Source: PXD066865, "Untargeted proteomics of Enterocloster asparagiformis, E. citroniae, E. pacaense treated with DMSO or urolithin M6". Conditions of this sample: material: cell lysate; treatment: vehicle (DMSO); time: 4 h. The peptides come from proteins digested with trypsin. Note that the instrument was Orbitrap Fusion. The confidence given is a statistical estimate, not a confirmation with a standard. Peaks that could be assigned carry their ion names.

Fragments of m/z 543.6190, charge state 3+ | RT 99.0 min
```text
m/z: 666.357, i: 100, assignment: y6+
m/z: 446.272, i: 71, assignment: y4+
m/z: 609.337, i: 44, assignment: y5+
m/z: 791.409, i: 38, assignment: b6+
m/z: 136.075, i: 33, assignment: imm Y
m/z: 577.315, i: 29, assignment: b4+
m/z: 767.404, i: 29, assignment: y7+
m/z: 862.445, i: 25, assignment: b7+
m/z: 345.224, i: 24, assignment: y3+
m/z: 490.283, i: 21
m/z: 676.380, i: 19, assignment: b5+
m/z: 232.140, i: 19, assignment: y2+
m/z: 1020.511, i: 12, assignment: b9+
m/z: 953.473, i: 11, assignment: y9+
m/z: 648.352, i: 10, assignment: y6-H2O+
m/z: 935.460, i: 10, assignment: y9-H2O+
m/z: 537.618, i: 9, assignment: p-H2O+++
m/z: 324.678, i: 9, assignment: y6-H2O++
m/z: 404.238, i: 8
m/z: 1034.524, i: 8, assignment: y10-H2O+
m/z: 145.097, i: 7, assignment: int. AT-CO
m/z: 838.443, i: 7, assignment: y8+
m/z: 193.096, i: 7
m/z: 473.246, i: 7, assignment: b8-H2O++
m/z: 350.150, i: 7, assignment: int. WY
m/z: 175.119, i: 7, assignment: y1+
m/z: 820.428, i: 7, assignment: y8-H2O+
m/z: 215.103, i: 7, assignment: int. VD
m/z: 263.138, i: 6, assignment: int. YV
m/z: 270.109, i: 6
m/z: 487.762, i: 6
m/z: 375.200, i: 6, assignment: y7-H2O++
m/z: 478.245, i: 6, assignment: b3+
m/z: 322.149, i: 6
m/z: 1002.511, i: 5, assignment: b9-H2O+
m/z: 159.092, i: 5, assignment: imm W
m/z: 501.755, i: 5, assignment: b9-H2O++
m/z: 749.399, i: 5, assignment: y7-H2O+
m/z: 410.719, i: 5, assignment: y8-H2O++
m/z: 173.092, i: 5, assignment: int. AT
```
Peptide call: KWYVVDATGYTLGR
Confidence: confident, 99%
Mods: none
Chemical formula: C76H113N19O21
Monoisotopic mass: 1627.8358 Da
Mass error: -0.4 ppm
Cleavages seen: 11 of 13
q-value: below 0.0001
Precursor neutral mass: 1627.835 Da
Order not fixed by the main ion series: K1-Y3